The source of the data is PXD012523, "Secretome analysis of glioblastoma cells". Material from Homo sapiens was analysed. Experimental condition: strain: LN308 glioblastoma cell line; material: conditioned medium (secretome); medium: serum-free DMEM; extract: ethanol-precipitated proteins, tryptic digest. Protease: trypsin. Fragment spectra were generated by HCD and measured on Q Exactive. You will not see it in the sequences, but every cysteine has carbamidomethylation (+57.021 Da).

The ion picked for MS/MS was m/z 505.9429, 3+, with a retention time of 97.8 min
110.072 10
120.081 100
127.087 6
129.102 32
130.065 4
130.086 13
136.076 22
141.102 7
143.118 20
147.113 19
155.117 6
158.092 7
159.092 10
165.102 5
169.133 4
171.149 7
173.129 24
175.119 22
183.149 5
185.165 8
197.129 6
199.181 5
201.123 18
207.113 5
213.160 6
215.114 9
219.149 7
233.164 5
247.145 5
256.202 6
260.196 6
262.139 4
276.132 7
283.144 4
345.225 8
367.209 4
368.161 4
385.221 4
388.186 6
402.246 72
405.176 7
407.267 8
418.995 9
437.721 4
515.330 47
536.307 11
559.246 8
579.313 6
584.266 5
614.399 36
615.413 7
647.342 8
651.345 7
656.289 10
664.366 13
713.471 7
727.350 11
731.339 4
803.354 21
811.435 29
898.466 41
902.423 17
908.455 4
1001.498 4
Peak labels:
| m/z | ion |
|---|---|
| 175.12 | y1 |
| 345.23 | y3 |
| 402.25 | y4 |
| 515.33 | y5 |
| 614.40 | y6 |
| 713.47 | y7 |
| 656.29 | b5 |
| 803.35 | b6 |
| 902.42 | b7 |
| 1001.50 | b8 |
| 158.09 | y1-NH3 |
| 215.11 | y2-NH3 |
| 385.22 | y4-NH3 |
| 185.17 | int VL-CO |
| 213.16 | int VL |
| 219.15 | int FV-CO |
| 247.15 | int FV |
| 368.16 | int GYF |
| 120.08 | imm. F |
| 136.08 | imm. Y |
Plausible peptides:
  CKGYFFVVLGIGR - 0.98
Formula: C72H110N18O16S; Calculated monoisotopic mass: 1514.8068 Da; Backbone bonds with an ion: 7 of 12; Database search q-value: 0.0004; Protein match: Collagen alpha-3(VI) chain (COL6A3, P12111); Location: 2764-2776; Protein's organism: Homo sapiens; Measured neutral mass: 1514.807 Da